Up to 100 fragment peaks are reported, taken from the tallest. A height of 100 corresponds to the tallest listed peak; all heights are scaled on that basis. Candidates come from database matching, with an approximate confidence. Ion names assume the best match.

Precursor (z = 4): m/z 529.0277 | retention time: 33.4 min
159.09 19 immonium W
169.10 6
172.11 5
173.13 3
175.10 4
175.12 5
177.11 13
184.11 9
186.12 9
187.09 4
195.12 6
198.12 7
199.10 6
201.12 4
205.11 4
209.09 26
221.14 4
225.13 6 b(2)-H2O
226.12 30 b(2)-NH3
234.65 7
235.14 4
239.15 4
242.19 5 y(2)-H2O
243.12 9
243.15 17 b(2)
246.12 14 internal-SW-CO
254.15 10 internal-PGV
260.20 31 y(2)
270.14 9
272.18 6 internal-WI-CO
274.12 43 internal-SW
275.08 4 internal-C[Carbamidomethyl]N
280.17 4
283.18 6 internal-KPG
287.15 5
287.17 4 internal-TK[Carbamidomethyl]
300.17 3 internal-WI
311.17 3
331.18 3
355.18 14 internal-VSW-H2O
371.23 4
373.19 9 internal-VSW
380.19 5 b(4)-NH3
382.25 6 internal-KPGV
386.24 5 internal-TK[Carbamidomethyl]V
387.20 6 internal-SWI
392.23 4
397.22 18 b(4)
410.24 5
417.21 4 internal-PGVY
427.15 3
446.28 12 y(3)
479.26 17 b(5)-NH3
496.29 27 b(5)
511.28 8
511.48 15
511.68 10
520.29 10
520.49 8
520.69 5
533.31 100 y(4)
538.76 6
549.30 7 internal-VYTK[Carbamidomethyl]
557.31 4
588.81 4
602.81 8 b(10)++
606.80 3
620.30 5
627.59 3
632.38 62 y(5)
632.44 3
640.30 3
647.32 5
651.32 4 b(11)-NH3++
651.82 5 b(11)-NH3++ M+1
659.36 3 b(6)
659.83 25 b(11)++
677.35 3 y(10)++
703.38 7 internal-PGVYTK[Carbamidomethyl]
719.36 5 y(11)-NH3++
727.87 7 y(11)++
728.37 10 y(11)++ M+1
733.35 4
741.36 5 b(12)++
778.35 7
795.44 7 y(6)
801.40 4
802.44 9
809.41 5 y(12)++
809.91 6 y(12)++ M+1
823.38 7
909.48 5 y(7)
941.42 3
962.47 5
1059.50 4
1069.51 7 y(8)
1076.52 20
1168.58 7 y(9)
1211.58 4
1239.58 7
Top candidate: NKPGVYTK[Carbamidomethyl]VC[Carbamidomethyl]NYVSWIK
Confidence in the match: probable
Also possible: nothing close
PTMs: carbamidomethylation on K8 and carbamidomethylation on C10
Theoretical neutral mass: 2112.0826 Da
Precursor error: -0.4 ppm
Share of listed intensity explained: 64%
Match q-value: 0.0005
Protein match: Serine protease 1 (PRSS1, P00760)
Species: Bos taurus
Precursor neutral mass: 2112.082 Da
Order not fixed by the main ion series: N1-K2, P3-G4, I16-K17

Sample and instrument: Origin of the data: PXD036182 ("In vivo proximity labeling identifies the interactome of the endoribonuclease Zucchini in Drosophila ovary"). Sample origin: Drosophila melanogaster. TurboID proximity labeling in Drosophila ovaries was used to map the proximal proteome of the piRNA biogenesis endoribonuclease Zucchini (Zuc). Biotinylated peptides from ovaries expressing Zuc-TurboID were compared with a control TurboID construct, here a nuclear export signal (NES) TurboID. Sample conditions: material: ovary; extract: streptavidin-enriched biotinylated peptides. The peptides come from proteins digested with trypsin. The fragmentation method was HCD, and the measurements were made on Orbitrap Eclipse.